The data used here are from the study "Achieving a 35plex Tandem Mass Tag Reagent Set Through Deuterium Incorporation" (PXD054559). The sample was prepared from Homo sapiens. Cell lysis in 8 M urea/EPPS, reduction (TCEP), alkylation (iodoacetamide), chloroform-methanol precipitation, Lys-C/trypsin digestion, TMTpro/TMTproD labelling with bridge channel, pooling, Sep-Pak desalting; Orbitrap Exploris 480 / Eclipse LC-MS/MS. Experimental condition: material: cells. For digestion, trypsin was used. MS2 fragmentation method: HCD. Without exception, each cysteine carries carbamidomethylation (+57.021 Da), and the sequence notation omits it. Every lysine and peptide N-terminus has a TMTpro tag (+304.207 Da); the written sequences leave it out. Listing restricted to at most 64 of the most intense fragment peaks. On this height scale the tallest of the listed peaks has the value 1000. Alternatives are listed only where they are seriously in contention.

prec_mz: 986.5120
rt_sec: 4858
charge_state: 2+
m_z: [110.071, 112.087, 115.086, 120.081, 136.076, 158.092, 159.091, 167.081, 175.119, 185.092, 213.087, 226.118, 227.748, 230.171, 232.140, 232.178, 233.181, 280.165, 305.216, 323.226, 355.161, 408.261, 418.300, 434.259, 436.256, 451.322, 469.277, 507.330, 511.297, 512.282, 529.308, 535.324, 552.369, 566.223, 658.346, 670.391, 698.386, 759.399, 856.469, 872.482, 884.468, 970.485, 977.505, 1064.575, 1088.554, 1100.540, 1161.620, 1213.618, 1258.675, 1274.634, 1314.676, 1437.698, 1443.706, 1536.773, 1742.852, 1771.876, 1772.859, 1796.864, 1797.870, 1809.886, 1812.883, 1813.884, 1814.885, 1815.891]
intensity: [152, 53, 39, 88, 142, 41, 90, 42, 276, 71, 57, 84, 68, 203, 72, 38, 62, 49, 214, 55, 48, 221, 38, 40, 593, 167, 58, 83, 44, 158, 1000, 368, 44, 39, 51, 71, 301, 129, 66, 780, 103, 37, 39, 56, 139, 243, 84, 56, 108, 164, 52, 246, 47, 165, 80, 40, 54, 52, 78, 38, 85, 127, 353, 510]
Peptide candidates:
#1 MVYWTDITEPSIGR: high
Bond coverage: 10 of 13
Protein match: Nidogen-1 (NID1, P14543)
Species: Homo sapiens
Residues the ladder does not order: T5-D6, P10-I12
Fragment ions: {"529.308": "y5", "872.482": "y8", "436.256": "b1", "535.324": "b2", "698.386": "b3", "175.119": "y1", "1437.698": "y12", "1100.540": "b6", "408.261": "a1", "305.216": "tag ion", "1536.773": "y13", "1274.634": "y11", "512.282": "y5-NH3", "136.076": "imm Y", "1088.554": "y10", "759.399": "y7", "884.468": "b4", "159.091": "imm W", "507.330": "a2", "232.140": "y2", "185.092": "int PS", "670.391": "a3", "856.469": "a4", "1213.618": "b7", "112.087": "imm R-NH3", "1314.676": "b8", "658.346": "y6", "1443.706": "b9", "511.297": "y5-H2O", "167.081": "int PS-H2O", "158.092": "y1-NH3", "566.223": "int YWTD", "977.505": "precursor-H2O 2+", "970.485": "y9-NH3"}